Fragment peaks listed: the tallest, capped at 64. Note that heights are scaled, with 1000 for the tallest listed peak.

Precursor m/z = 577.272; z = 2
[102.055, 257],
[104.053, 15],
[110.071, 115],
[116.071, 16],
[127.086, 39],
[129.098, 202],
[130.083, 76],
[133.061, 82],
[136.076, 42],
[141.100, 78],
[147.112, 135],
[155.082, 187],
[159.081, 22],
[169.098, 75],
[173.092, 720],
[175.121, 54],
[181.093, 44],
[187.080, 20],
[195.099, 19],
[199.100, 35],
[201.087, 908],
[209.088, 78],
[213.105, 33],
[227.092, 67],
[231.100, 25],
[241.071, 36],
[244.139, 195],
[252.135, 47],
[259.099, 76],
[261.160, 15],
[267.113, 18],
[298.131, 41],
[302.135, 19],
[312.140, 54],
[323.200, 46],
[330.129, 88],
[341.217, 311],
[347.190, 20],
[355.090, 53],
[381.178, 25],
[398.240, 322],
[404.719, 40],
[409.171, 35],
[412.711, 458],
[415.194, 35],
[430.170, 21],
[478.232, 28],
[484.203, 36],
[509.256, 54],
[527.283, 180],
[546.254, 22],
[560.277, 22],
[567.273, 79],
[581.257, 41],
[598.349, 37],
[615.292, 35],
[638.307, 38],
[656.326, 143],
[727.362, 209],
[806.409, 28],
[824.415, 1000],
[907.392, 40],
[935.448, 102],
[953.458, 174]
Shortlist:
* AEEPAEEGPPK	99%
Molecular formula: C49H76N12O20; Theoretical neutral mass: 1152.5299 Da; Bond coverage: 8 of 10; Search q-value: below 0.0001; Neutral mass: 1152.529 Da; Stretches of unproven order: A1-E2
Assigned peaks: 824.415 y8, 201.087 b2, 173.092 a2, 412.711 y8++, 398.240 y4, 341.217 y3, 102.055 Imm-E, 727.362 y7, 155.082 internal GP, 527.283 y5, 953.458 y9, 656.326 y6, 147.112 y1, 935.448 y9-H2O, 330.129 b3, 169.098 internal PA, 252.135 internal GPP, 581.257 internal PAEEGP, 127.086 internal GP-CO, 484.203 internal PAEEG, 409.171 b4-H2O, 806.409 y8-H2O, 381.178 internal EGPP, 302.135 a3

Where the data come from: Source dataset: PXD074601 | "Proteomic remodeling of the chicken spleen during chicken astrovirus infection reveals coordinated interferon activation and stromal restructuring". Origin (species): Gallus gallus. Sample conditions: strain: specific-pathogen-free White Leghorn; material: spleen; time: 4 days post-infection. The digesting enzyme was trypsin. Note that the instrument was Q Exactive.